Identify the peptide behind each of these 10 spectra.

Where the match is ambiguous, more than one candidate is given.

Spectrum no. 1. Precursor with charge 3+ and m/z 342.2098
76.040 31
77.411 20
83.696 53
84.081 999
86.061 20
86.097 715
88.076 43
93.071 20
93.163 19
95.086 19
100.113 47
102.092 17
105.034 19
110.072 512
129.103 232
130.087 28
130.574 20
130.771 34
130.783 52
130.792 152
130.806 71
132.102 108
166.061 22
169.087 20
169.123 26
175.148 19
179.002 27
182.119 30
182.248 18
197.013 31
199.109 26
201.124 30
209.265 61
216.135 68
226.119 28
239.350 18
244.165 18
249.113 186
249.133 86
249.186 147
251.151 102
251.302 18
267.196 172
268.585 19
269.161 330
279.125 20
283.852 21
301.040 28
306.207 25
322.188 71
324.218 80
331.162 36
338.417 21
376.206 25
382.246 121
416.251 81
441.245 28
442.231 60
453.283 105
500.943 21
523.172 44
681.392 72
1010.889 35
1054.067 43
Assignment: KSKDIALHL, 99%
Modifications: none | Molecular formula: C46H81N13O13 | Precursor neutral mass: 1023.608 Da
Ion assignments: Imm-K-NH3 (84.081); Imm-L/I (86.097); Imm-H (110.072); y1 (132.102); b2-NH3 (199.109); b2 (216.135); y2-H2O (251.151); y2 (269.161); b6 2+ (322.188); SKD internal (331.162); y3 (382.246); b4-H2O (441.245); b4-NH3 (442.231); y4 (453.283); y6 (681.392)

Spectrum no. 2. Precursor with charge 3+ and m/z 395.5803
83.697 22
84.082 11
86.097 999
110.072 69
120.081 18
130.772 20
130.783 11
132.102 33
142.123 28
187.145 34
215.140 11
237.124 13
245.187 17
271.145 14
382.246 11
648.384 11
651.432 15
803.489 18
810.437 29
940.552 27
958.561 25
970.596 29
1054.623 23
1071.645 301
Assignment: ITYRLRHLL, 99%
Modifications: none | Molecular formula: C55H93N17O12 | Precursor neutral mass: 1183.719 Da
Ion assignments: Imm-L/I (86.097); Imm-H (110.072); y1 (132.102); a2 (187.145); b2 (215.140); y2 (245.187); y3 (382.246); y5 (651.432); b6 (803.489); b7 (940.552); y7 (970.596); y8-NH3 (1054.623); y8 (1071.645)

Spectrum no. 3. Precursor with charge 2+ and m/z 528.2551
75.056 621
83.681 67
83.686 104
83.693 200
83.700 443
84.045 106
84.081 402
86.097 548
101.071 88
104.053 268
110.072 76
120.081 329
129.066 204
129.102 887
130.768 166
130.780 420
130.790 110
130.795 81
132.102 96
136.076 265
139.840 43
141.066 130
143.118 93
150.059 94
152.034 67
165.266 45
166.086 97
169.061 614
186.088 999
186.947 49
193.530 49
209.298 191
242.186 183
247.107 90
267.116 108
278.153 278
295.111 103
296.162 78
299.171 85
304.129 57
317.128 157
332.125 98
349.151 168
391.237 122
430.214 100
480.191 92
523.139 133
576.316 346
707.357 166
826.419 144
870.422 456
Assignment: GQYMGQLKM, 99%
Modifications: none | Molecular formula: C45H74N12O13S2 | Precursor neutral mass: 1054.496 Da
Ion assignments: Imm-Q-NH3 (84.045); Imm-K-NH3 (84.081); Imm-L/I (86.097); Imm-Q (101.071); Imm-M (104.053); Imm-Y (136.076); y1 (150.059); b2-NH3 (169.061); b2 (186.088); LK internal (242.186); YM-CO internal (267.116); y2 (278.153); YM internal (295.111); GQL internal (299.171); MGQ internal (317.128); b3-NH3 (332.125); b3 (349.151); y3 (391.237); MGQL internal (430.214); b4 (480.191); y5 (576.316); y6 (707.357); y7 (870.422)

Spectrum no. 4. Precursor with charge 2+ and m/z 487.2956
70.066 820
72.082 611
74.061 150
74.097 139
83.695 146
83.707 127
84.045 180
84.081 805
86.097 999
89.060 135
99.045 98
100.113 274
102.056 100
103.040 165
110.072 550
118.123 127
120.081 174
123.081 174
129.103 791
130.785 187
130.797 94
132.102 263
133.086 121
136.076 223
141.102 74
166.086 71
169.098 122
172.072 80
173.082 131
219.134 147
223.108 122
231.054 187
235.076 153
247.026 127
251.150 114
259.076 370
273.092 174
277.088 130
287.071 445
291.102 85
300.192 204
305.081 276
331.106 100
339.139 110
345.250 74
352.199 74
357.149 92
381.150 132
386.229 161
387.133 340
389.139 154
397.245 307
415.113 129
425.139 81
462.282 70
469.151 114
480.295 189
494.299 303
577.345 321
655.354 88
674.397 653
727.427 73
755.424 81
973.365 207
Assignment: KTHLPPPAL, 99%
Modifications: none | Molecular formula: C46H76N12O11 | Precursor neutral mass: 972.577 Da
Ion assignments: Imm-P (70.066); Imm-T (74.061); Imm-K-NH3 (84.081); Imm-L/I (86.097); Imm-H (110.072); y1 (132.102); y3 (300.192); THL internal (352.199); b7 2+ (386.229); y4 (397.245); b4-H2O (462.282); b4 (480.295); y5 (494.299); b5 (577.345); b6 (674.397)

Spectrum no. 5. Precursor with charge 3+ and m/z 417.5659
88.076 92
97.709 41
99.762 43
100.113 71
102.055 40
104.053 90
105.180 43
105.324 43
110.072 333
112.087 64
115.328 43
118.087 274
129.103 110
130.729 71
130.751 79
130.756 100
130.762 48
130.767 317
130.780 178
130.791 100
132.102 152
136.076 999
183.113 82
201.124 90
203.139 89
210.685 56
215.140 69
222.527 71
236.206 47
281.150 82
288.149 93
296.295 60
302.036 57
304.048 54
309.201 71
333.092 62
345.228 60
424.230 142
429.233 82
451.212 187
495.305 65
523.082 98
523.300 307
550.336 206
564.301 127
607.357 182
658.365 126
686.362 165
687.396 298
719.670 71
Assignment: MRYLHRIYV, 99%
Modifications: none | Molecular formula: C58H91N17O12S | Precursor neutral mass: 1249.676 Da
Ion assignments: Imm-M (104.053); Imm-H (110.072); Imm-R-NH3 (112.087); y1 (118.087); Imm-Y (136.076); y2 (281.150); b2 (288.149); b6 2+ (429.233); b3 (451.212); y4 (550.336); b4 (564.301); y5 (687.396)

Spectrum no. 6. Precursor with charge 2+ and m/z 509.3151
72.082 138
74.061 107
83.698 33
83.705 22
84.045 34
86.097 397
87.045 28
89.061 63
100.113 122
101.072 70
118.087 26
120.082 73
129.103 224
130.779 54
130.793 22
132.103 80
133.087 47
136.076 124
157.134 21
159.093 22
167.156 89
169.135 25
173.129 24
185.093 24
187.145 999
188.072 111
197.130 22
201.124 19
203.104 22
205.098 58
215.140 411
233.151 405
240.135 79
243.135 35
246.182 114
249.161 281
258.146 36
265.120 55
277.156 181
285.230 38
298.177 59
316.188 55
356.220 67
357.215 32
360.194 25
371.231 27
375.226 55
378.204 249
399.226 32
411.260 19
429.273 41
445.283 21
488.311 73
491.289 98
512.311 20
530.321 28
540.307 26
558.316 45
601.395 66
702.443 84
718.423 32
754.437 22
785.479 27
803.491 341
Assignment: TLTTLLEKV, 99%
Modifications: none | Molecular formula: C46H84N10O15 | Precursor neutral mass: 1016.616 Da
Ion assignments: Imm-V (72.082); a1 (74.061); Imm-E-H2O (84.045); Imm-L/I (86.097); y1 (118.087); TT-H2O internal (185.093); a2 (187.145); b2-H2O (197.130); TT internal (203.104); b2 (215.140); EK-H2O internal (240.135); LE internal (243.135); y2 (246.182); EK internal (258.146); b3-H2O (298.177); b3 (316.188); LLE internal (356.220); y3-H2O (357.215); LEK internal (371.231); y3 (375.226); b4-H2O (399.226); LTTL internal (429.273); y4 (488.311); b5-H2O (512.311); b5 (530.321); y5 (601.395); y6 (702.443); b7-H2O (754.437); y7-H2O (785.479); y7 (803.491)

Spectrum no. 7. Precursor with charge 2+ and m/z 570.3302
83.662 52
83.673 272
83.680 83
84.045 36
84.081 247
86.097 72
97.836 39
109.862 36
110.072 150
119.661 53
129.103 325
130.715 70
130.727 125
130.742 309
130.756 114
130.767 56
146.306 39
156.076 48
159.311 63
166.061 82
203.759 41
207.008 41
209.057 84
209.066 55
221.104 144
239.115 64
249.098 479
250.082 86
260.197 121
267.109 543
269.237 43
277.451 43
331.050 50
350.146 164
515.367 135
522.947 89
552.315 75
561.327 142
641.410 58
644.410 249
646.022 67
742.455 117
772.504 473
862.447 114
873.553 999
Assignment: EHTKERVKL, 99%
Modifications: none | Molecular formula: C49H86N16O15 | Precursor neutral mass: 1138.646 Da
Ion assignments: Imm-E-H2O (84.045); Imm-K-NH3 (84.081); Imm-L/I (86.097); Imm-H (110.072); a2 (239.115); b2-H2O (249.098); y2 (260.197); b2 (267.109); b3-H2O (350.146); y4 (515.367); prec-H2O 2+ (561.327); y5 (644.410); y6 (772.504); b7-H2O (862.447); y7 (873.553)

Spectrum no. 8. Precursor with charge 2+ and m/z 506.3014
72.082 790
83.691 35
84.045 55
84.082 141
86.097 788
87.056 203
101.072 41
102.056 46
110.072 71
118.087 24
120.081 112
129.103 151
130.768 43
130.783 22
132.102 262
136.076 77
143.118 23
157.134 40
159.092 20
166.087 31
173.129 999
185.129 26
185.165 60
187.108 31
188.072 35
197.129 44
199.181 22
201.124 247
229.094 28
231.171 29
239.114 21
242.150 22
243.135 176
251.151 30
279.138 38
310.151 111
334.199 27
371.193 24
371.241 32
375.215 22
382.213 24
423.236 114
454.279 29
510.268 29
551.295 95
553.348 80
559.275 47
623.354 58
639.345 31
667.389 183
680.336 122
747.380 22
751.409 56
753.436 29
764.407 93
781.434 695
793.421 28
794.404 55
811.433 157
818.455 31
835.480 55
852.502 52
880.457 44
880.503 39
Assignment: PRISVNNVL, 98%
Modifications: none | Molecular formula: C44H78N14O13 | Precursor neutral mass: 1010.588 Da
Ion assignments: Imm-V (72.082); Imm-L/I (86.097); Imm-N (87.056); y1 (132.102); IS-CO internal (173.129); SV internal (187.108); IS internal (201.124); NN internal (229.094); y2 (231.171); b6 2+ (334.199); b7-H2O 2+ (382.213); b4 (454.279); b5 (553.348); b6 (667.389); a7 (753.436); b7-NH3 (764.407); b7 (781.434); a8 (852.502); b8 (880.503)

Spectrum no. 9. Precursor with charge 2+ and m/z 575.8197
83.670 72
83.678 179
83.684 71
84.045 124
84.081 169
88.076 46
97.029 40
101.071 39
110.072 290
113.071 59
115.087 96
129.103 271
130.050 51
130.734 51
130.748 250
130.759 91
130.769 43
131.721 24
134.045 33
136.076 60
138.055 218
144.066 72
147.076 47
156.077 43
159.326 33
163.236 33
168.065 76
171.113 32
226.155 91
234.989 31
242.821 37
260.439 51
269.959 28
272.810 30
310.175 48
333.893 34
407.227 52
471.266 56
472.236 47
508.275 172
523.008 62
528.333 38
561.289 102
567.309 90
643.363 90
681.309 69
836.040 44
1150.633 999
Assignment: KSRRDTPKY, 90%
Modifications: none | Molecular formula: C49H83N17O15 | Precursor neutral mass: 1149.625 Da
Ion assignments: Imm-K-NH3 (84.081); Imm-Y (136.076); y2 (310.175); y3 (407.227); y4 (508.275); b4 (528.333); prec-NH3 2+ (567.309); b5 (643.363); prec (1150.633)

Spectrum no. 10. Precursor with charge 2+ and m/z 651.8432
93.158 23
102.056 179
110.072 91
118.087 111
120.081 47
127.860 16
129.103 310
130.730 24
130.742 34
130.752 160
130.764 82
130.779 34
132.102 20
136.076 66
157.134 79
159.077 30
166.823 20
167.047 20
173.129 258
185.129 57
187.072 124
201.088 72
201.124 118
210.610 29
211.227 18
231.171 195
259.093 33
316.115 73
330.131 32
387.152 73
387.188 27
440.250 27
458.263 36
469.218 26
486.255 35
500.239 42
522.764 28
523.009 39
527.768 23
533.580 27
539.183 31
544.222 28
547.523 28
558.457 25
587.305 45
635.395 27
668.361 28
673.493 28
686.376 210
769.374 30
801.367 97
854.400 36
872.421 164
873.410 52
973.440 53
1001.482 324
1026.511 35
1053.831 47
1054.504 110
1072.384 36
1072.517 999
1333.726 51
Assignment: SLKEEVGEEAIV, 99%
Modifications: none | Molecular formula: C56H95N13O22 | Precursor neutral mass: 1301.672 Da
Ion assignments: Imm-E (102.056); y1 (118.087); AI-CO internal (157.134); GE-CO internal (159.077); a2 (173.129); AI internal (185.129); GE internal (187.072); EA internal (201.088); b2 (201.124); y2 (231.171); EE internal (259.093); GEE internal (316.115); EEA internal (330.131); GEEA internal (387.152); KEE internal (387.188); b4-H2O (440.250); b4 (458.263); KEEV internal (486.255); b5 (587.305); b6-H2O (668.361); b6 (686.376); b9 (1001.482); b10-H2O (1054.504); b10 (1072.517)

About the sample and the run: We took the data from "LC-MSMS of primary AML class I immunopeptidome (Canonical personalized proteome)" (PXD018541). The sample derives from Homo sapiens. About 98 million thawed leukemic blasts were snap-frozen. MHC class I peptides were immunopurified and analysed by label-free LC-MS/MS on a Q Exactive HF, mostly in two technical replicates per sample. No protease digestion was performed before the peptides were measured. Instrument of acquisition: Q Exactive HF.